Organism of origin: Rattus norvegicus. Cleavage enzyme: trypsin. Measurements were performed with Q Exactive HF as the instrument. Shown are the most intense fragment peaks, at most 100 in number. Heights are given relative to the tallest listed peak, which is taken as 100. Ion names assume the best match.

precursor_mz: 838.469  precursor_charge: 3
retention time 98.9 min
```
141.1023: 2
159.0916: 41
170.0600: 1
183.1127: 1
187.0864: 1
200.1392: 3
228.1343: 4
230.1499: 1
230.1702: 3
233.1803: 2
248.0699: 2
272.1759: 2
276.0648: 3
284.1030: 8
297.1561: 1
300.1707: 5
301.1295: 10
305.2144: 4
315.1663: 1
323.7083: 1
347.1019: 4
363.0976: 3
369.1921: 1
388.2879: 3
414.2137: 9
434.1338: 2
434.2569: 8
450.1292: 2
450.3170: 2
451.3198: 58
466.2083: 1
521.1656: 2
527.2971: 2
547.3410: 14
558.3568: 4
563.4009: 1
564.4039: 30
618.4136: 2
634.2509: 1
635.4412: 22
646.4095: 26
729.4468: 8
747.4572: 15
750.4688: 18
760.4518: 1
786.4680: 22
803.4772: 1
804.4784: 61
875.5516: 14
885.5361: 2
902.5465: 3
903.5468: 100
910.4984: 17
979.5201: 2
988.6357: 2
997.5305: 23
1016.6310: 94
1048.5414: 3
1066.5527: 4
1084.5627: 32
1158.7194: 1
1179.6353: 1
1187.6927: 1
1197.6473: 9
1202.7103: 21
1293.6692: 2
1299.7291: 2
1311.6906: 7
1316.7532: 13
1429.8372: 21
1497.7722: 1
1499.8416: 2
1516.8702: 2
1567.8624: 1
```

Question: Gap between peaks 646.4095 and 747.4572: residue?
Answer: gap=101.0477; residue=threonine (T); residue mass=101.0477

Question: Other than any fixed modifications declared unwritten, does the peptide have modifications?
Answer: Yes: a TMTpro tag on the N-terminus, carbamidomethylation on C13 and a TMTpro tag on K17.

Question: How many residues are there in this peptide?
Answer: Its length is 17 residues.

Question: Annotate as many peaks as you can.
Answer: immonium W 159.0916; internal NL-CO 200.1392; internal NL 228.1343; internal SC[Carbamidomethyl] 248.0699; internal LW-CO 272.1759; internal C[Carbamidomethyl]D 276.0648; internal NLS-H2O 297.1561; internal LW 300.1707; internal WN 301.1295; cleaved tag 305.2144; internal NLS 315.1663; internal C[Carbamidomethyl]DA 347.1019; internal SC[Carbamidomethyl]D 363.0976; internal LWN 414.2137; internal SC[Carbamidomethyl]DA 434.1338; b1 434.2569; internal SSC[Carbamidomethyl]D 450.1292; y1 451.3198; internal LWNL 527.2971; b2 547.3410; y2 564.4039; a3 618.4136; y3 635.4412; b3 646.4095; b4-H2O 729.4468; b4 747.4572; y4 750.4688; b5-H2O 786.4680; b5 804.4784; a6 875.5516; b6-H2O 885.5361; b6 903.5468; y5 910.4984; y6-H2O 979.5201; a7 988.6357; y6 997.5305; b7 1016.6310; y7-H2O 1066.5527; y7 1084.5627; y8-H2O 1179.6353; y8 1197.6473; b8 1202.7103; y9-H2O 1293.6692; b9-NH3 1299.7291; y9 1311.6906; b9 1316.7532; b10 1429.8372; y10 1497.7722; b11-NH3 1499.8416; b11 1516.8702

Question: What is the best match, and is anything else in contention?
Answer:
#1 [TMTpro]-ELVTGVLWNLSSC[Carbamidomethyl]DALK[TMTpro] (99%)

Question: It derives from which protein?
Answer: Catenin delta-2 (Ctnnd2, O35116), residues 93 to 109 (not unique: other genes encoding it, 1).

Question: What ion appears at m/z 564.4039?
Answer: At m/z 564.4039 the ion is y2, which denotes the last 2 residues (LK), charge 1+.

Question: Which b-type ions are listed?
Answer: b1, b2, b3, b4, b5, b6, b7, b8, b9, b10 and b11.

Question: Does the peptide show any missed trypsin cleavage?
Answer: No.